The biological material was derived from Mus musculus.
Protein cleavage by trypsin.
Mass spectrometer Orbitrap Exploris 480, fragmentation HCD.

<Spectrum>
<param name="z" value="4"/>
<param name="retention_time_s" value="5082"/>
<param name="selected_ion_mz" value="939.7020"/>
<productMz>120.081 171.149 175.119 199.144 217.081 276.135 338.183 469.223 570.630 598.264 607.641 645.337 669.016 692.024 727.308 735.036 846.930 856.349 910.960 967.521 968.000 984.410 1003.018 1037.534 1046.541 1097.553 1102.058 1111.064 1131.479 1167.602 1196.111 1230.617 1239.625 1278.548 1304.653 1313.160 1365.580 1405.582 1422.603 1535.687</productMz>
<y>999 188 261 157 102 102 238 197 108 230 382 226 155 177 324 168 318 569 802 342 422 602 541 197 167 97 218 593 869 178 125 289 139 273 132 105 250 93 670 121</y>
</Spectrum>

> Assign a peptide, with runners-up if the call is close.
VVFEKPFGHDHLSAQQLASELGSFFQEEEMYR 0.99

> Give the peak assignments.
{"immonium F": 120.081, "y8": 1131.479, "b16^2+": 910.960, "y11": 1422.603, "y7": 984.410, "b20^2+": 1111.064, "y6": 856.349, "b18^2+": 1003.018, "b16^3+": 607.641, "y5": 727.308, "b15^2+": 846.930, "b23-H2O^2+": 1230.617, "y9": 1278.548, "y1": 175.119, "y10": 1365.580, "y2": 338.183, "y4": 598.264, "b17^3+": 645.337, "b20-H2O^2+": 1102.058, "y3": 469.223, "b19-H2O^2+": 1037.534, "a2": 171.149, "b21^2+": 1167.602, "b19^2+": 1046.541, "b2": 199.144, "b18^3+": 669.016, "b23^2+": 1239.625, "b24-NH3^2+": 1304.653, "b22^2+": 1196.111, "y12": 1535.687, "b24^2+": 1313.160, "internal FQ": 276.135, "internal SE": 217.081, "y11-NH3": 1405.582}

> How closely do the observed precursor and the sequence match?
Calc. m/z 939.7004, error +1.7 ppm.

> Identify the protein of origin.
GDH/6PGL endoplasmic bifunctional protein (H6pd, Q8CFX1), residues 167 to 198.

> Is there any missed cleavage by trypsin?
No site was missed.